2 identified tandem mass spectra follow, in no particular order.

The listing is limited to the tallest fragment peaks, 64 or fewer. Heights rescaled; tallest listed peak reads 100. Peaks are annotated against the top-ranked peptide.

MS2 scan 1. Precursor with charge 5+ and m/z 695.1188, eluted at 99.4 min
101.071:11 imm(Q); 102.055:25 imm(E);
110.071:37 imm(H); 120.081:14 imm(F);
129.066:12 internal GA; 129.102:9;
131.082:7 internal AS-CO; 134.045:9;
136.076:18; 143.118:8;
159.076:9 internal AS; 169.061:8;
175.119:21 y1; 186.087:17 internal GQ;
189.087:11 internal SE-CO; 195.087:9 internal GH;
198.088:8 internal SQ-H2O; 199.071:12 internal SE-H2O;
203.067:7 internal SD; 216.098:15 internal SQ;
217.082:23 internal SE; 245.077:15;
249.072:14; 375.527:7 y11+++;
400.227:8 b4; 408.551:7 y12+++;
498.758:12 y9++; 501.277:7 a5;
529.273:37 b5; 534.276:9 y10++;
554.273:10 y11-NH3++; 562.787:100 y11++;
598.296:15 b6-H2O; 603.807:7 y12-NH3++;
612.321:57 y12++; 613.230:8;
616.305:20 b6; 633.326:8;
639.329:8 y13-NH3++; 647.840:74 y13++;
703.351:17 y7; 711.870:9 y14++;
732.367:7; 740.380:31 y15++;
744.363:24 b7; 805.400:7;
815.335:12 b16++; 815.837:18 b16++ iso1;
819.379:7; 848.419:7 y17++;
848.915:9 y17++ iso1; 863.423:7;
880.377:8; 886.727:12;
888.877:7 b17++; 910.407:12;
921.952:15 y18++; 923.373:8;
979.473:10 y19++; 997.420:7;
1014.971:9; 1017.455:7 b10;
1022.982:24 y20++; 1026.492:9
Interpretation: RGVSESQASDSEGHSDFSEGQAVGAHRQSGAGQR 0.99

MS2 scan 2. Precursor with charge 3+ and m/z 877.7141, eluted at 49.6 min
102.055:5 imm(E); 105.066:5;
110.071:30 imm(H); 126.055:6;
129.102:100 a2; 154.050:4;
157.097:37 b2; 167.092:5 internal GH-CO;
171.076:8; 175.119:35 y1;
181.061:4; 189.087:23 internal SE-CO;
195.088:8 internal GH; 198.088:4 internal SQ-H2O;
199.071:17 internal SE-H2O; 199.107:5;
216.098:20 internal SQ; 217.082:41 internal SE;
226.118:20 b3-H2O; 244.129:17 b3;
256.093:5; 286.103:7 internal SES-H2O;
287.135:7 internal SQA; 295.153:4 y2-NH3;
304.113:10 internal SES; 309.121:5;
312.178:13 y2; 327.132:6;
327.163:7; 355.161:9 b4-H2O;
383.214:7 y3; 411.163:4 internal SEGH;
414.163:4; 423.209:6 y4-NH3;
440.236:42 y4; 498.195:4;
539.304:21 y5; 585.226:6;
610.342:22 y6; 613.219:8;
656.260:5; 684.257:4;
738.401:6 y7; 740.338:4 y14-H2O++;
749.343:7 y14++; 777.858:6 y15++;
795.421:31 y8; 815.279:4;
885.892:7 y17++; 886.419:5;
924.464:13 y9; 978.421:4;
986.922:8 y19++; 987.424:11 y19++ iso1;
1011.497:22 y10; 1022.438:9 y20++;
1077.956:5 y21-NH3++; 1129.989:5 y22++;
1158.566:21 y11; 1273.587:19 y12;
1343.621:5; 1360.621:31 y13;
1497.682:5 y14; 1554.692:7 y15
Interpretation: GVSESQASDSEGHSDFSEGQAVGAHR 0.99

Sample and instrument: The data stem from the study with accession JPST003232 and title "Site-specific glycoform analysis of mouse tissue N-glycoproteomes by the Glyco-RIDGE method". The analysed material came from Mus musculus. The study maps site-specific N-glycoforms across six mouse tissues (kidney, liver, pancreas, spleen, stomach, testis) to compare glycan heterogeneity between tissues. It uses an MS1-based glycopeptide detection method (Glyco-RIDGE). Glycopeptides were desialylated and some were fractionated on reversed-phase (ODS) before LC-MS. Experimental condition: material: stomach. Proteolytic enzyme: trypsin. MS/MS acquired on LTQ Orbitrap Velos.